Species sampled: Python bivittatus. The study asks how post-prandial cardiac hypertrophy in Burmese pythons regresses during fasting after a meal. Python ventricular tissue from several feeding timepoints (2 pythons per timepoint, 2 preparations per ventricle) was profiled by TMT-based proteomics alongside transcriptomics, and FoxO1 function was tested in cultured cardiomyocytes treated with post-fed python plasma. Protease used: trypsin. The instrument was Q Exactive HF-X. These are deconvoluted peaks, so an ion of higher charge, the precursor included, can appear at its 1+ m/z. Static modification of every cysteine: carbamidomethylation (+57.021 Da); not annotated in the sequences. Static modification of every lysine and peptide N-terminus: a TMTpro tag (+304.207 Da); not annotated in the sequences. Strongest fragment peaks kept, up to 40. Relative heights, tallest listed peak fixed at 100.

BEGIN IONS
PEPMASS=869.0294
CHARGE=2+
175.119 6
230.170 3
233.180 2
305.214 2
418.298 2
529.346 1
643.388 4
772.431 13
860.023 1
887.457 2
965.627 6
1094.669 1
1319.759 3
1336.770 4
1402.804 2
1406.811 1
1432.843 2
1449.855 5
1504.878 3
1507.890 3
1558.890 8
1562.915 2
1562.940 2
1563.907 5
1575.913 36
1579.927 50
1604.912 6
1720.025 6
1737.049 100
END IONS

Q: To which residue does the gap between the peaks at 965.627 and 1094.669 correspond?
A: Gap of 129.042 observed, consistent with residue mass 129.043 for glutamate (E).

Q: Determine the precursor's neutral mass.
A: 1736.044 Da, found by subtracting 1.00728 from the m/z and multiplying the difference by 2.

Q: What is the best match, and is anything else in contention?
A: LKDENGALIR
Estimated confidence: 0.99

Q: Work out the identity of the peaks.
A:
175.119: y1
529.346: y5
643.388: y6
772.431: y7
887.457: y8
1319.759: y9
418.298: b1
965.627: b3
1094.669: b4
1336.770: b7
1449.855: b8
1562.940: b9
860.023: precursor-H2O++
1737.049: precursor
305.214: tag ion